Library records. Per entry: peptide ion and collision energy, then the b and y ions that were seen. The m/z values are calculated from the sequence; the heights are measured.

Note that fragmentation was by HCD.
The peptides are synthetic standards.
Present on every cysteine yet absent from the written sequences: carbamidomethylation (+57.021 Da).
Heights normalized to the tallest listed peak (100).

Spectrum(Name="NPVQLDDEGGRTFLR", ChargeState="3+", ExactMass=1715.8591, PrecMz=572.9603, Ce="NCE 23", peak_list=[(703.855, 100, "y12++"), (639.826, 57, "y11++"), (583.283, 41, "y10++"), (753.389, 36, "y13++"), (311.171, 23, "b3"), (468.257, 20, "y8++"), (212.103, 13, "b2"), (525.770, 10, "y9++"), (439.230, 8, "b4"), (403.735, 5, "y7++"), (782.368, 5, "b7"), (801.915, 4, "y14++"), (552.314, 3, "b5"), (175.119, 2, "y1"), (911.411, 1, "b8"), (667.341, 1, "b6")])

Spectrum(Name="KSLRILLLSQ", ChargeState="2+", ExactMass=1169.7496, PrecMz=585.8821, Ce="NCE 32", peak_list=[(147.076, 100, "y1"), (234.108, 98, "y2"), (937.656, 87, "b8"), (824.572, 68, "b7"), (1024.688, 32, "b9"), (711.488, 24, "b6"), (412.789, 21, "b7++"), (1042.662, 18, "y9"), (469.331, 16, "b8++"), (347.193, 11, "y3"), (356.247, 9, "b6++"), (955.630, 7, "y8"), (460.277, 4, "y4")])

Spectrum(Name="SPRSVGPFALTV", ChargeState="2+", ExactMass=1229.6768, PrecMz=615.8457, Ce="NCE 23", peak_list=[(557.306, 100, "b11++"), (506.782, 83, "b10++"), (1012.557, 81, "b10"), (450.240, 80, "b9++"), (219.134, 71, "y2"), (899.473, 57, "b9"), (828.436, 14, "b8"), (332.218, 12, "y3"), (527.294, 9, "b5"), (414.722, 8, "b8++"), (584.315, 5, "b6"), (704.398, 4, "y7"), (341.188, 2, "b7++"), (341.193, 2, "b3"), (647.376, 2, "y6"), (403.255, 2, "y4"), (1113.605, 2, "b11"), (118.086, 2, "y1"), (428.225, 1, "b4"), (681.368, 1, "b7"), (1046.599, 1, "y10"), (572.330, 1, "y11++"), (890.498, 1, "y9")])

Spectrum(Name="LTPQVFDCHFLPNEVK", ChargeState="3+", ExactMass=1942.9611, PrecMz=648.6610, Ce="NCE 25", peak_list=[(865.422, 100, "y14++"), (215.139, 18, "b2"), (572.284, 18, "y9++"), (752.866, 14, "y12++"), (586.320, 8, "y5"), (703.332, 7, "y11++"), (816.896, 6, "y13++"), (246.181, 4, "y2"), (846.472, 4, "y7"), (699.404, 3, "y6"), (915.946, 3, "y15++"), (147.113, 1, "y1"), (629.798, 1, "y10++"), (1143.562, 1, "y9")])

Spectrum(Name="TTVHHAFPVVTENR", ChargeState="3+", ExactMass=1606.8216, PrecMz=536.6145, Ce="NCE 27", peak_list=[(618.321, 100, "y5"), (407.725, 90, "y7++"), (794.394, 73, "b7"), (519.252, 61, "y4"), (814.442, 48, "y7"), (397.701, 40, "b7++"), (446.227, 40, "b8++"), (495.761, 30, "b9++"), (717.389, 25, "y6"), (647.326, 25, "b6"), (990.516, 11, "b9"), (703.370, 11, "y12++"), (324.167, 10, "b6++"), (289.162, 10, "y2"), (418.204, 9, "y3"), (576.289, 7, "b5"), (545.296, 7, "b10++"), (481.259, 6, "y8++"), (203.103, 6, "b2"), (653.836, 5, "y11++"), (585.307, 5, "y10++"), (309.664, 5, "y5++"), (439.230, 4, "b4"), (260.130, 3, "y4++"), (753.894, 3, "y13++"), (961.510, 2, "y8"), (1032.547, 2, "y9"), (1089.584, 1, "b10"), (288.648, 1, "b5++"), (595.819, 1, "b11++"), (1169.606, 1, "y10"), (891.447, 1, "b8"), (660.341, 1, "b12++")])

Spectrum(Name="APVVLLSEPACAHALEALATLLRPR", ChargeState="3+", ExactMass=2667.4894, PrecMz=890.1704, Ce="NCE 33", peak_list=[(930.517, 100, "y17++"), (1038.555, 92, "y19++"), (1095.097, 65, "y20++"), (1151.639, 50, "y21++"), (268.166, 34, "b3"), (367.234, 31, "b4"), (480.318, 26, "b5"), (995.039, 24, "y18++"), (1201.173, 18, "y22++"), (169.097, 17, "b2"), (593.402, 10, "b6"), (1250.707, 9, "y23++"), (921.993, 7, "b18++"), (272.172, 4, "y2"), (1010.647, 4, "y9"), (662.409, 3, "y12++"), (175.119, 3, "y1"), (881.991, 2, "y16++"), (846.472, 2, "y15++"), (730.938, 2, "y13++"), (766.457, 2, "y14++"), (809.477, 2, "b8"), (680.434, 1, "b7"), (1323.811, 1, "y12"), (755.489, 1, "y6"), (826.526, 1, "y7")])

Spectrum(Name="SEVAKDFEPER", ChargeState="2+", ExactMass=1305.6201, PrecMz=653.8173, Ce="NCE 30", peak_list=[(792.352, 100, "y6"), (217.082, 86, "b2"), (991.484, 67, "y8"), (920.447, 56, "y7"), (545.780, 52, "y9++"), (316.150, 52, "b3"), (677.325, 51, "y5"), (401.214, 42, "y3"), (496.246, 36, "y8++"), (460.727, 29, "y7++"), (1090.553, 19, "y9"), (387.187, 17, "b4"), (175.119, 16, "y1"), (630.309, 15, "b6"), (530.257, 14, "y4"), (906.420, 11, "b8"), (610.301, 8, "y10++"), (777.378, 4, "b7"), (1132.516, 3, "b10"), (515.282, 2, "b5")])

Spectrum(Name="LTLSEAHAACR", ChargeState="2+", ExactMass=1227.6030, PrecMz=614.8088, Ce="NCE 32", peak_list=[(614.283, 100, "y5"), (507.743, 64, "y9++"), (558.267, 64, "y10++"), (901.394, 63, "y8"), (477.224, 47, "y4"), (451.201, 45, "y8++"), (1014.479, 45, "y9"), (685.320, 32, "y6"), (814.362, 32, "y7"), (175.119, 21, "y1"), (215.139, 21, "b2")])